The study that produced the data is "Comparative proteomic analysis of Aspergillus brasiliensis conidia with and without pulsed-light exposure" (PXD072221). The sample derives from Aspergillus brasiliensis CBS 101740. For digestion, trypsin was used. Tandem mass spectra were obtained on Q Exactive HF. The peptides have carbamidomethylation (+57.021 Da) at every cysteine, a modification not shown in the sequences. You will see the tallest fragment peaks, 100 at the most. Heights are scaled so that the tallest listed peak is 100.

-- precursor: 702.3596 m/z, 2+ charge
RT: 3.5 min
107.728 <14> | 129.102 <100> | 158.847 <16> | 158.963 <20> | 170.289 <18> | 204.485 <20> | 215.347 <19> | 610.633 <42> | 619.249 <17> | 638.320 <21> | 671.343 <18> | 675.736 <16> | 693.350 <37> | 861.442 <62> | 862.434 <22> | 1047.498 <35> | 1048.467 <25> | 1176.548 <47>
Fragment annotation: 861.442 y8, 1047.498 y10 +AD, 1176.548 y11 +E, 638.320 y12^2 +V, 129.102 y1-18, 693.350 prec-18^2
ID: KVEADGEGDRTVK [90%]
Chemical formula: C57H98N18O23
Monoisotopic mass: 1402.7052 Da
Precursor error: -0.4 ppm
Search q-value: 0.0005
Organism: Aspergillus brasiliensis
Order taken from the database: A4-D5, G6-K13